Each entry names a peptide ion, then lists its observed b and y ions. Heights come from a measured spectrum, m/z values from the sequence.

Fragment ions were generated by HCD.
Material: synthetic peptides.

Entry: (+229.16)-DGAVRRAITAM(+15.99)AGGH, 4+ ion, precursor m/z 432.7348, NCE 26
(156.077,64) y1
(213.098,7) y2
(341.157,14) y4
(345.197,21) b1
(461.914,36) y14^3
(463.261,7) b11^3
(505.947,21) b13^3
(524.954,100) b14^3

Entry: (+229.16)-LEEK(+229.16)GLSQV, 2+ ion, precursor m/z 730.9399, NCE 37
(246.145,4) y2
(333.177,5) y3
(343.254,62) b1
(472.297,57) b2
(479.802,35) b4^2
(508.313,57) b5^2
(564.855,83) b6^2
(601.339,43) b3
(608.371,82) b7^2
(672.400,100) b8^2
(860.540,28) y6
(958.597,6) b4
(989.583,17) y7
(1015.619,7) b5
(1118.625,27) y8
(1128.703,7) b6
(1215.735,6) b7

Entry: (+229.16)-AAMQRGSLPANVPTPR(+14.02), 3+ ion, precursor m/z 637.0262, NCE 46
(189.135,46) y1
(286.187,57) y2
(301.207,43) b1
(372.244,100) b2
(387.235,5) y3
(394.226,4) b5^2
(422.737,12) b6^2
(433.248,24) y8^2
(466.253,18) b7^2
(484.288,48) y4
(503.285,81) b3
(522.795,45) b8^2
(571.321,11) b9^2
(583.356,14) y5
(606.840,48) b10^2
(631.344,46) b4
(663.861,79) b11^2
(697.399,12) y6
(713.395,7) b12^2
(768.436,14) y7
(844.466,3) b6
(865.489,47) y8
(978.573,5) y9
(1044.582,6) b8
(1065.605,6) y10
(1122.627,16) y11
(1326.715,4) b11

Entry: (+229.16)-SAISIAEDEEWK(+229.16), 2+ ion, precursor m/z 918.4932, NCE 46
(317.202,83) b1
(376.276,30) y1
(388.239,100) b2
(501.323,52) b3
(562.355,19) y2
(588.355,58) b4
(691.398,4) y3
(701.440,11) b5
(772.477,7) b6
(820.440,4) y4
(901.519,2) b7
(935.467,2) y5
(1016.546,6) b8
(1135.547,2) y7
(1145.589,1) b9